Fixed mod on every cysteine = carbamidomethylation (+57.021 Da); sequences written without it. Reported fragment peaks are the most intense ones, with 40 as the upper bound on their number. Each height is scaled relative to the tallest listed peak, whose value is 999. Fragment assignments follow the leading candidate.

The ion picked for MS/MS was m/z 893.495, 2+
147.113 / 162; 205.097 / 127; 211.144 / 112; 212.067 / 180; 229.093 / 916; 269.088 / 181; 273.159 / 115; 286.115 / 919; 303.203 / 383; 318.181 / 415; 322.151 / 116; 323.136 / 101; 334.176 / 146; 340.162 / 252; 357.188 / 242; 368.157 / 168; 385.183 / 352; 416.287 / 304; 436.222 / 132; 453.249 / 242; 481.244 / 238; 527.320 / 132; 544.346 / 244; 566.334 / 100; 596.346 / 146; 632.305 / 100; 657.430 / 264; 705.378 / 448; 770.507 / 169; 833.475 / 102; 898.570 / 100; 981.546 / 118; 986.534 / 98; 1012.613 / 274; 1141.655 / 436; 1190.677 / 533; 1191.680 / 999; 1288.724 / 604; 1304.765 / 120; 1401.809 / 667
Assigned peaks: 147.113 = y1+; 212.067 = b2-NH3+; 229.093 = b2+; 269.088 = b3-NH3+; 286.115 = b3+; 303.203 = y3+; 357.188 = a4+; 368.157 = b4-NH3+; 385.183 = b4+; 416.287 = y4+; 481.244 = b5-NH3+; 527.320 = y5-NH3+; 544.346 = y5+; 657.430 = y6+; 770.507 = y7+; 898.570 = y8+; 1012.613 = y9+; 1141.655 = y10+; 1288.724 = y11+; 1401.809 = y12+
ID: NNGVLFENQLLQIGVK
Probability correct: 99%
Share of listed intensity explained: 61%
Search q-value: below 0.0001
Protein's organism: Homo sapiens
Residues whose order the peaks leave open: G14-V15
Probable co-eluting peptide: FGLYLPLFKPSVSTSK [z=2] - 205.097 = b2+; 318.181 = b3+; 705.378 = y7+; 833.475 = y8+; 1190.677 = y11+

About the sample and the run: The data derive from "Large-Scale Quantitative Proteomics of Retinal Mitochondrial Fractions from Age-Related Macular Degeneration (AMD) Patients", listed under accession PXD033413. Sample from Homo sapiens. Experimental condition: material: retinal pigment epithelium, organelle-enriched fraction; clinical group: early AMD (Minnesota Grading System stage 2). Digest: trypsin. Mass spectrometer used: Orbitrap Fusion Lumos.